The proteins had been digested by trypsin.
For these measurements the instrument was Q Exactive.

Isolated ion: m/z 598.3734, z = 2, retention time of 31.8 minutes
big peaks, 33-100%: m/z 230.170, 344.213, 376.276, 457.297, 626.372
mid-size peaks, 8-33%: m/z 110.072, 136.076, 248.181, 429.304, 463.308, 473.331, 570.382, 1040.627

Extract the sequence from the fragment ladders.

Precursor at m/z 598.3734 and 2+, hence neutral mass 1194.732 Da.

Start at 19.018 (water plus a proton) and follow the y series from the C-terminus:
y1 376.276: +357.258 = K(+229.16)
y2 463.308: +87.032 = S
y3 626.372: +163.064 = Y
Beyond the last y ion, up to the whole peptide (MH+): 569.37 = residues not identified by this step

Reading from the N-terminal end, the b series starts at a proton (1.007):
b 344.213: +343.206 = possibly N, or G + G, after taking off the terminal +229.16
b 457.297: +113.084 = L/I
b 570.382: +113.085 = L/I
MH+ less water exceeds the last b ion by 607.35, corresponding to residues not identified by this step

Partial sequence: (343.206 Da)LLYSK[+229.1629]. Each L may be isoleucine.

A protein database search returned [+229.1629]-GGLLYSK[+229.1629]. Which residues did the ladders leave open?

343.206: [+229.1629]-GG, 343.206 by calculation
Total: 1194.738 Da calculated, 1194.732 Da from the precursor.

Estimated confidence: very strong, 99%
Ions assigned: 136.076 -> immonium Y, 230.170 -> whole tag, 344.213 -> b(2), 376.276 -> y(1), 429.304 -> a(3), 457.297 -> b(3), 463.308 -> y(2), 570.382 -> b(4), 626.372 -> y(3)